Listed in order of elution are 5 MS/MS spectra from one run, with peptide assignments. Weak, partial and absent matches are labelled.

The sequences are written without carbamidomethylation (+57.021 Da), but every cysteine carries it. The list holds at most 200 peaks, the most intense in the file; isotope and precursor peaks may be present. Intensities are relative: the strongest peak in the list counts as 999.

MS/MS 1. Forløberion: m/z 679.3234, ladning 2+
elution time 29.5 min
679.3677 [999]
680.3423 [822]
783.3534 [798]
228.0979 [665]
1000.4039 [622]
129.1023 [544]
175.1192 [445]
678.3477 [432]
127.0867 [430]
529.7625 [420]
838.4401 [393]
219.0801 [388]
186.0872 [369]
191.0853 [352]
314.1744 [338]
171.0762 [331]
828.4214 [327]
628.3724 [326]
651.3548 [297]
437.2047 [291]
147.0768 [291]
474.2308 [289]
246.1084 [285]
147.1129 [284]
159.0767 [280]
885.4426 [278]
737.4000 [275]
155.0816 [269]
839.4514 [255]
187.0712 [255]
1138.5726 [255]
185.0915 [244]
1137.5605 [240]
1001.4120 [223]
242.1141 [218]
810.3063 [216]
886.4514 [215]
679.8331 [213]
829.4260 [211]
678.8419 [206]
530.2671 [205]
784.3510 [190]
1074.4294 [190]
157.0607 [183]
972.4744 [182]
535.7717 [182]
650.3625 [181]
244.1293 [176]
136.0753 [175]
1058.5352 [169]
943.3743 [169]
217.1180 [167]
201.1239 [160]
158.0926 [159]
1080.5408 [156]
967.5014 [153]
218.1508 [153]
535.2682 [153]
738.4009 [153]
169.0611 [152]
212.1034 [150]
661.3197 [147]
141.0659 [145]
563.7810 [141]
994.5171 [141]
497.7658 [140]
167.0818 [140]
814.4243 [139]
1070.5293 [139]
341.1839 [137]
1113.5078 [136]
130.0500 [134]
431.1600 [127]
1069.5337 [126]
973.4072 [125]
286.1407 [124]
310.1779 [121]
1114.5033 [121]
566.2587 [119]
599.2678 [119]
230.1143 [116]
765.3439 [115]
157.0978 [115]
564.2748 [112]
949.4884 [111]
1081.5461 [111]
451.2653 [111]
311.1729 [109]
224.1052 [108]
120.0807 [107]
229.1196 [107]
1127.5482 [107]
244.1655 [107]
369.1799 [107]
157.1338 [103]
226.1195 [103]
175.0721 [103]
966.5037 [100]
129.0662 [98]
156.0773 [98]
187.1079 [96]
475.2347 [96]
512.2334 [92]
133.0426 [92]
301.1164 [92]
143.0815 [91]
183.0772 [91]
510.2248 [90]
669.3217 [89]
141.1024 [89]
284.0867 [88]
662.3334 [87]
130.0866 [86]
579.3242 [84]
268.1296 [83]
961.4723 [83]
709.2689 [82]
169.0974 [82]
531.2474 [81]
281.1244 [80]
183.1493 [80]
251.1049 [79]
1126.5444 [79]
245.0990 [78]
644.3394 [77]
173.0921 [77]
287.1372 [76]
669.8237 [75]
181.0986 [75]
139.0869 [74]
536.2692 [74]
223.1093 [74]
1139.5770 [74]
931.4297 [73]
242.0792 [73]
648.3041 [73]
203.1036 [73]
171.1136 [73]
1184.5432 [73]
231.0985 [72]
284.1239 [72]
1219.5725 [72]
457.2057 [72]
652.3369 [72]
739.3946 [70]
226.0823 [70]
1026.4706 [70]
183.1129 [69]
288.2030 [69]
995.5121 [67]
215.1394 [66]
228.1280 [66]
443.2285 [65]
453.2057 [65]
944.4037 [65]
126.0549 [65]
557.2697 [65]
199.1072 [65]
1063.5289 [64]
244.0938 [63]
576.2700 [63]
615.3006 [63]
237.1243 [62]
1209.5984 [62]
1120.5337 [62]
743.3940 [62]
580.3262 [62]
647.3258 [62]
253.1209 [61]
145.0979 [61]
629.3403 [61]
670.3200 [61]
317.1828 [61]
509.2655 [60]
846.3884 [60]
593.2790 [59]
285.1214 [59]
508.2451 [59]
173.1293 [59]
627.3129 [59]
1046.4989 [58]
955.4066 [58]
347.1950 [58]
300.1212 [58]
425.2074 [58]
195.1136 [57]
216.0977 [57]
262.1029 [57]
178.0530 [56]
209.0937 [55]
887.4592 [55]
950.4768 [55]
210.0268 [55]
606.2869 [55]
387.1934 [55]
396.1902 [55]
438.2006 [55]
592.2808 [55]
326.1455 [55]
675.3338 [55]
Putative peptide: M[+15.9949]AGNQTSAQYLR selected as M+2 (probable)
Cleavages seen: 10 of 11
Neutral mass: 1356.632 Da (M+2 peak)
Residues whose order the peaks leave open: M1-A2
Matched peaks: 136.0753 imm. Y, 155.0816 b2-CH4SO, 158.0926 y1-NH3, 175.1192 y1, 191.0853 a2, 212.1034 b3-CH4SO, 219.0801 b2, 288.2030 y2, 326.1455 b4-CH4SO, 451.2653 y3, 579.3242 y4, 580.3262 y4 13C, 650.3625 y5, 669.3217 prec-H2O^2, 669.8237 prec-H2O^2 13C, 670.3200 prec-H2O^2 13C2, 737.4000 y6, 738.4009 y6 13C, 838.4401 y7, 966.5037 y8, 967.5014 y8 13C, 1063.5289 y9-NH3, 1080.5408 y9, 1081.5461 y9 13C, 1120.5337 y10-NH3, 1137.5605 y10, 1138.5726 y10 13C, 1139.5770 y10 13C2

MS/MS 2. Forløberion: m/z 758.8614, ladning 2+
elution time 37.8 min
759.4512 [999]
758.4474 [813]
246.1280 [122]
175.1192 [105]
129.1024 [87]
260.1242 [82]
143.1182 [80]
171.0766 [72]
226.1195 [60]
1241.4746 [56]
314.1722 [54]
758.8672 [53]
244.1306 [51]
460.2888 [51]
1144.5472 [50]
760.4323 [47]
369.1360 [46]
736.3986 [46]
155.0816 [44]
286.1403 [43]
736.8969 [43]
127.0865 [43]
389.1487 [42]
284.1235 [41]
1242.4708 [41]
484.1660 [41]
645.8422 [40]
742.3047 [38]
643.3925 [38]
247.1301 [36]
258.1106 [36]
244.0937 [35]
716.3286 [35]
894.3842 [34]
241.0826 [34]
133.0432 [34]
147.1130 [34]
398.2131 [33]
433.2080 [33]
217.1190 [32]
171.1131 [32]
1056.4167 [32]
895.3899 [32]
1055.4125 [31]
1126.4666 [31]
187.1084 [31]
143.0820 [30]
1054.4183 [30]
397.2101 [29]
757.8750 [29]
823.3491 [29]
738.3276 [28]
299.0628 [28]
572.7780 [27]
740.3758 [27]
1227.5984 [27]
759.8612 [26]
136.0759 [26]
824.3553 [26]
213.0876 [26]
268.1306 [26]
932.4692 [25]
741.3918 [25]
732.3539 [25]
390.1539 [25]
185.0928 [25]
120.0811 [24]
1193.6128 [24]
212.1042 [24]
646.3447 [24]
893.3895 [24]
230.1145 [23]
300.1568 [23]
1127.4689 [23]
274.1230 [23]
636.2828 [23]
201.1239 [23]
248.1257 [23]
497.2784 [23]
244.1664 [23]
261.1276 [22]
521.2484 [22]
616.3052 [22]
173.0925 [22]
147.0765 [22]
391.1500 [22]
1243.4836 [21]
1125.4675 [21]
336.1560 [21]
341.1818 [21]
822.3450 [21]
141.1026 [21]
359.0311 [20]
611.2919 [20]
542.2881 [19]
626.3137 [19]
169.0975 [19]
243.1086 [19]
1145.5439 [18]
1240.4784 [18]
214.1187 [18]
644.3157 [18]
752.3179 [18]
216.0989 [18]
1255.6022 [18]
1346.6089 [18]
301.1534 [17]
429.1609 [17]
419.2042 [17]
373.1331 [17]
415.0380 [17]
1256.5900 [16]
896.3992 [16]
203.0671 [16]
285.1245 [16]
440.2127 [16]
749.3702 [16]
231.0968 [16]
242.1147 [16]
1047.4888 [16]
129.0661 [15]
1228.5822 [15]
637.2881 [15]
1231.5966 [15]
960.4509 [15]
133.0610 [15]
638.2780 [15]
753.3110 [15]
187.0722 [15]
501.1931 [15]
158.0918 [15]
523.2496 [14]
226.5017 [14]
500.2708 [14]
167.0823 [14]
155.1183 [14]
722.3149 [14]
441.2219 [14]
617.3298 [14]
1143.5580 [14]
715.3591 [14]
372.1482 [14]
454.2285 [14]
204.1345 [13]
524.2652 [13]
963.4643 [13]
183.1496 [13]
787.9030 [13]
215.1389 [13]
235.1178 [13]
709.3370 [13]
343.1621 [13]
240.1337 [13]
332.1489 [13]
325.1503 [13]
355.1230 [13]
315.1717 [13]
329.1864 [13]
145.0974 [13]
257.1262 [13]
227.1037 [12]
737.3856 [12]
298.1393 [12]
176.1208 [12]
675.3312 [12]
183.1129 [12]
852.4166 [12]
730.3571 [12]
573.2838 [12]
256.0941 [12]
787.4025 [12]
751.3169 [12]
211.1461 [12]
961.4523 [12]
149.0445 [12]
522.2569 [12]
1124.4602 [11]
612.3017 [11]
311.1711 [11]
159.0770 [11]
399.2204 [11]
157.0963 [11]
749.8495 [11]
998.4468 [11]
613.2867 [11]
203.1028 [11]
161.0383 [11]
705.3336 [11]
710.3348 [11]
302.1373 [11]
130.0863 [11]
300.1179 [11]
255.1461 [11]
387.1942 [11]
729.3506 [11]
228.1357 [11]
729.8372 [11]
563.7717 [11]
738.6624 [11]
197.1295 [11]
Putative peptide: AVDSPDSLDNVQEK (favoured)
Neutral mass: 1515.708 Da
Matched peaks: 129.1024 y1-H2O, 130.0863 y1-NH3, 143.1182 a2, 147.1130 y1, 171.1131 b2, 268.1306 b3-H2O, 286.1403 b3, 563.7717 y10-H2O^2, 572.7780 y10^2, 573.2838 y10^2 13C, 617.3298 y5, 732.3539 y6, 749.8495 prec-H2O^2, 932.4692 y8, 1047.4888 y9, 1144.5472 y10, 1145.5439 y10 13C, 1346.6089 y12

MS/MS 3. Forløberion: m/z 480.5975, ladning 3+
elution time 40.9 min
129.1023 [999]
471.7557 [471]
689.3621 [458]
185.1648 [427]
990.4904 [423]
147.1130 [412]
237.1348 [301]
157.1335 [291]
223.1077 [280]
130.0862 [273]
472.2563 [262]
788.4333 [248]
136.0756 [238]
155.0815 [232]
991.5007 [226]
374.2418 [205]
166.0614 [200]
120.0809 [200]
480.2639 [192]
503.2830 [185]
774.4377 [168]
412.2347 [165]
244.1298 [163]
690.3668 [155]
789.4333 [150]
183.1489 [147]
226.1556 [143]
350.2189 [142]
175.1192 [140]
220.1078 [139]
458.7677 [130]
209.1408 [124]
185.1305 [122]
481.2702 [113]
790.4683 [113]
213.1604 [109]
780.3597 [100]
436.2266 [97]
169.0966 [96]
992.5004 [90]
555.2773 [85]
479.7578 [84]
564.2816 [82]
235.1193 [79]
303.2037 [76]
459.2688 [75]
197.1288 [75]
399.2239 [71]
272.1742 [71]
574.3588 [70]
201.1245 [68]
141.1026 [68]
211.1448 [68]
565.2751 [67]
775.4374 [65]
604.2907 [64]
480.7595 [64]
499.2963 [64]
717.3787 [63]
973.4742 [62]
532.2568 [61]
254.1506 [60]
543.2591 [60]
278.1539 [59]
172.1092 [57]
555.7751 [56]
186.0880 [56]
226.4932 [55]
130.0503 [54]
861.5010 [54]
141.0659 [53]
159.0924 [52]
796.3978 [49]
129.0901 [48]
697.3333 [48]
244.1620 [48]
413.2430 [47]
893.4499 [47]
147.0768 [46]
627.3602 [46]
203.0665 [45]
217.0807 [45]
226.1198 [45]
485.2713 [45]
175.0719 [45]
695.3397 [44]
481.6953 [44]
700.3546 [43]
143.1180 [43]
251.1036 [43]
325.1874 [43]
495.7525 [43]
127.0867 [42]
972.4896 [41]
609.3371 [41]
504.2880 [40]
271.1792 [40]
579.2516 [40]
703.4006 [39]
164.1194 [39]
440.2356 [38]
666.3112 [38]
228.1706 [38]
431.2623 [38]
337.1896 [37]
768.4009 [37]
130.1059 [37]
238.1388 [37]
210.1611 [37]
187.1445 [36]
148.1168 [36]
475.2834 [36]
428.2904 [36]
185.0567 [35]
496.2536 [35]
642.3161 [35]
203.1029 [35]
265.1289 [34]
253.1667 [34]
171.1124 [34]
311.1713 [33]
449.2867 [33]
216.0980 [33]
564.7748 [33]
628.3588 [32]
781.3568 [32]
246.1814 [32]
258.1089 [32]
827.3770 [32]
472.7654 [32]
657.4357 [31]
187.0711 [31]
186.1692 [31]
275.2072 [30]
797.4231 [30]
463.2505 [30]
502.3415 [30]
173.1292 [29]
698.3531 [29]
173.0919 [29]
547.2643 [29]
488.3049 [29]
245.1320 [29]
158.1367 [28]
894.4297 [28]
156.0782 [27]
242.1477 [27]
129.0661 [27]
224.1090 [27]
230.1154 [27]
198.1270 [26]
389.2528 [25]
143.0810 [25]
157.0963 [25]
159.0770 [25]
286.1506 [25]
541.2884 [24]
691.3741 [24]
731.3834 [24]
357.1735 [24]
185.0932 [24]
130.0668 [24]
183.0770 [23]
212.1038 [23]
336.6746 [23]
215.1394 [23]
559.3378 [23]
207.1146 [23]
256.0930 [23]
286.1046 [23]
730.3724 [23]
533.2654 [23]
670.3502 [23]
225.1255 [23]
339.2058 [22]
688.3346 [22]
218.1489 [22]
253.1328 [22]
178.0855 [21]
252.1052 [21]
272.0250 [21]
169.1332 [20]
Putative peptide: VIVHPLNTESAMK selected as M+1 (secure)
Cleavages seen: 11 of 12
Neutral mass: 1438.771 Da (M+1 peak)
Residues whose order the peaks leave open: S10-A11
Matched peaks: 129.1023 y1-H2O, 130.0862 y1-NH3, 147.1130 y1, 148.1168 y1 13C, 185.1648 a2, 186.1692 a2 13C, 213.1604 b2, 278.1539 y2, 325.1874 internal PLN, 350.2189 internal IVH, 436.2266 y4, 449.2867 b4, 480.2639 prec^3, 495.7525 y9^2, 496.2536 y9^2 13C, 547.2643 y5-H2O, 555.2773 y10-H2O^2, 555.7751 y10-H2O^2 13C, 564.2816 y10^2, 565.2751 y5, 642.3161 internal PLNTES, 666.3112 y6, 670.3502 y12^2, 780.3597 y7, 781.3568 y7 13C, 893.4499 y8, 972.4896 y9-H2O, 973.4742 y9-NH3, 990.4904 y9, 991.5007 y9 13C, 992.5004 y9 13C2

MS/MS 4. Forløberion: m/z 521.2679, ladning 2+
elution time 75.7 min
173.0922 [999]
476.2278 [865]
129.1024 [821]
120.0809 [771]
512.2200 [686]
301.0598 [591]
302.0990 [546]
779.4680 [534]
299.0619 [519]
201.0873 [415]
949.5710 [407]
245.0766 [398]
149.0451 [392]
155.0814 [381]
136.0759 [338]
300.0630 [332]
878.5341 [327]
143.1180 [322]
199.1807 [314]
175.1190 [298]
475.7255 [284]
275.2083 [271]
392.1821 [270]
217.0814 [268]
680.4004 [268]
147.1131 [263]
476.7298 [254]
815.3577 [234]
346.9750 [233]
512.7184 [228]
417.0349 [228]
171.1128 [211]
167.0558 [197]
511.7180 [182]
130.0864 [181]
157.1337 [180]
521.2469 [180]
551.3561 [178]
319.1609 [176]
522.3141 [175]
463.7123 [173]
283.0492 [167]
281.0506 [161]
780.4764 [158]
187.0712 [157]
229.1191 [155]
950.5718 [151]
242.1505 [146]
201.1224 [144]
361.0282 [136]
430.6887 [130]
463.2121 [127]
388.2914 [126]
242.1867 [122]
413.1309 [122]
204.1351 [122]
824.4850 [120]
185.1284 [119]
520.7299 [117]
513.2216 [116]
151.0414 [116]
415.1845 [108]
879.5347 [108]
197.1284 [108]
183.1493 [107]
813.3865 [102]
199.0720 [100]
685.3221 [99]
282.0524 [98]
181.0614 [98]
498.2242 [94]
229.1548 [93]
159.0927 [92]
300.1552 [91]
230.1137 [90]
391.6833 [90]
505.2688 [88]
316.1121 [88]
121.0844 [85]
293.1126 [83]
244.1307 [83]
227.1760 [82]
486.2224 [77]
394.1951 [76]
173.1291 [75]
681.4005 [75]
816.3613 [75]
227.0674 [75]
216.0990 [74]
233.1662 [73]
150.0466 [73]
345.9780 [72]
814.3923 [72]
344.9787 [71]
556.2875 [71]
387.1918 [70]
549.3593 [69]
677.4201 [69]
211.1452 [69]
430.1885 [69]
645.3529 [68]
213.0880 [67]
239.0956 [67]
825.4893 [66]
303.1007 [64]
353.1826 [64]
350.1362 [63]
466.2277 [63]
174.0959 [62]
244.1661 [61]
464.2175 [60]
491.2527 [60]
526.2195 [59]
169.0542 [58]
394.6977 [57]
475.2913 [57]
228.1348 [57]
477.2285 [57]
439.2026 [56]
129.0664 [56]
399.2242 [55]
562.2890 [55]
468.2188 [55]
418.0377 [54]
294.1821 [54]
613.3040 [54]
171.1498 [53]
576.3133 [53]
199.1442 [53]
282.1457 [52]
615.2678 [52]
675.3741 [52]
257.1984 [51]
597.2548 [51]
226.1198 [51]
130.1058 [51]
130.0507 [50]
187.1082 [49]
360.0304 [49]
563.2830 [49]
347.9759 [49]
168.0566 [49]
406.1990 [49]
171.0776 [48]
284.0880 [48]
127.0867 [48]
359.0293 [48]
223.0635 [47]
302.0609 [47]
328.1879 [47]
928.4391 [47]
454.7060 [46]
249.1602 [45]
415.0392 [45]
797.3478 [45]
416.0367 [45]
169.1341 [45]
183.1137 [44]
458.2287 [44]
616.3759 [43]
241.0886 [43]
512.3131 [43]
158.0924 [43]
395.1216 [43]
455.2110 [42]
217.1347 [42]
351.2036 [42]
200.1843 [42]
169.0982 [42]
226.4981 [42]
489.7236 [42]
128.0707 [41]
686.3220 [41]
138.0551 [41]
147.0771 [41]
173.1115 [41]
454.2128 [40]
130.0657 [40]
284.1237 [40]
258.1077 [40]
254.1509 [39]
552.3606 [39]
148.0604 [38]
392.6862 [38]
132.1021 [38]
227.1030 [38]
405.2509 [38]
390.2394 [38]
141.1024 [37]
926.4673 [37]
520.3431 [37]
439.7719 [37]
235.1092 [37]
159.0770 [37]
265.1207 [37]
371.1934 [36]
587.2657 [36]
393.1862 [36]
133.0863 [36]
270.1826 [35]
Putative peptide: LLSDFFN[+0.9840]GK (favoured)
Neutral mass: 1040.521 Da
Matched peaks: 120.0809 imm. F, 121.0844 imm. F 13C, 129.1024 y1-H2O, 130.0864 y1-NH3, 147.1131 y1, 187.1082 y2-NH3, 199.1807 a2, 200.1843 a2 13C, 204.1351 y2, 227.1760 b2, 319.1609 y3, 466.2277 y4, 613.3040 y5, 797.3478 y7-H2O, 815.3577 y7, 816.3613 y7 13C, 928.4391 y8

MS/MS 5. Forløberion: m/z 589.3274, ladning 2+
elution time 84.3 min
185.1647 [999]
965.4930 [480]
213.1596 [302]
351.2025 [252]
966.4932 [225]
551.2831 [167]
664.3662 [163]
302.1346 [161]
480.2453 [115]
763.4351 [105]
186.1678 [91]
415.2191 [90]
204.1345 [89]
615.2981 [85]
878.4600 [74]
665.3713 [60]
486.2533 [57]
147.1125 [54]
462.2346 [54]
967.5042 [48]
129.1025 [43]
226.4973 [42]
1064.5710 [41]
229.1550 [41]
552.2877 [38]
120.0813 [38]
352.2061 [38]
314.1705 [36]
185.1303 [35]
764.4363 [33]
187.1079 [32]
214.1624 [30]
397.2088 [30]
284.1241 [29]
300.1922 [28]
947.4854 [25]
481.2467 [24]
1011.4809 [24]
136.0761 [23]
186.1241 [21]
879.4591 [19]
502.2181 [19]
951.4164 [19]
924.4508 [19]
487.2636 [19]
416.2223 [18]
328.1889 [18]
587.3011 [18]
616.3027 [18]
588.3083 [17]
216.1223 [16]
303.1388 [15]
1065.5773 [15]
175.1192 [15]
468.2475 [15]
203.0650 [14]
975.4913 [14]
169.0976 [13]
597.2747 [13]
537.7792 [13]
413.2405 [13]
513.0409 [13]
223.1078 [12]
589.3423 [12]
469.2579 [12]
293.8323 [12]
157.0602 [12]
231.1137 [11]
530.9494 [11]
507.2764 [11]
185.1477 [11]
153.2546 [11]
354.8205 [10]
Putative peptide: unassigned
Neutral mass: 1176.640 Da

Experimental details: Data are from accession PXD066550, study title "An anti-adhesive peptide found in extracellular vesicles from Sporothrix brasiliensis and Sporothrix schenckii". The sample was taken from Sporothrix sp. Extracellular vesicles were isolated from two sporotrichosis agents, Sporothrix brasiliensis and Sporothrix schenckii, grown on solid medium, and their protein cargo was characterised by label-free proteomics to find shared and species-specific components. Three biological replicates per species were run, mostly in technical duplicate. Peptides were produced with trypsin as the protease. Mass spectrometer: Orbitrap Exploris 480. Fragmentation method: HCD.